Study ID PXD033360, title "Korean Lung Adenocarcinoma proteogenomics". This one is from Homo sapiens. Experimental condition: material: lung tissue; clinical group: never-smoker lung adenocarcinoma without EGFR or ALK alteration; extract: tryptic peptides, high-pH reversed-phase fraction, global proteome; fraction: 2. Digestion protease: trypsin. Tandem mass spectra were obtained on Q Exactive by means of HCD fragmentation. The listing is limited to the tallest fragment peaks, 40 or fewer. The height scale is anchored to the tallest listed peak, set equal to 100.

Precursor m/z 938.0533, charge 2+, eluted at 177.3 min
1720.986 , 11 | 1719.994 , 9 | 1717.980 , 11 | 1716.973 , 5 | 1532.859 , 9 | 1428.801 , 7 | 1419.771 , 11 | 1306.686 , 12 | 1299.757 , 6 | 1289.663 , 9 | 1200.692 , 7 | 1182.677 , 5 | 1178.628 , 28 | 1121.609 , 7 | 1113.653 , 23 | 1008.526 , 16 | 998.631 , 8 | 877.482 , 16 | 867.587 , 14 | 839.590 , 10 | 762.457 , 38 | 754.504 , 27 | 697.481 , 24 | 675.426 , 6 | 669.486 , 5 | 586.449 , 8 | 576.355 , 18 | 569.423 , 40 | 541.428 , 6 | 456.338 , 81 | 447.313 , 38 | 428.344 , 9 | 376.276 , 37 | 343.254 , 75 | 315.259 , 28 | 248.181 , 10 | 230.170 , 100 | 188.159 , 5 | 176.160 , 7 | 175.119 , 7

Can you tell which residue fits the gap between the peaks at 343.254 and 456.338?
gap=113.084; residue=leucine or isoleucine (L/I); residue mass=113.084

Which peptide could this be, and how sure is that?
* [TMT6plex]-LLLQGLMDSVEAK[TMT6plex] (99%)

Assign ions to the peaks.
230.170 is cleaved tag; 315.259 is a1; 343.254 is b1; 376.276 is y1; 428.344 is a2; 447.313 is y2; 456.338 is b2; 541.428 is a3; 569.423 is b3; 576.355 is y3; 669.486 is a4; 675.426 is y4; 697.481 is b4; 754.504 is b5; 762.457 is y5; 839.590 is a6; 867.587 is b6; 877.482 is y6; 998.631 is b7; 1008.526 is y7; 1113.653 is b8; 1121.609 is y8; 1178.628 is y9; 1182.677 is b9-H2O; 1200.692 is b9; 1289.663 is y10-NH3; 1299.757 is b10; 1306.686 is y10; 1419.771 is y11; 1428.801 is b11; 1532.859 is y12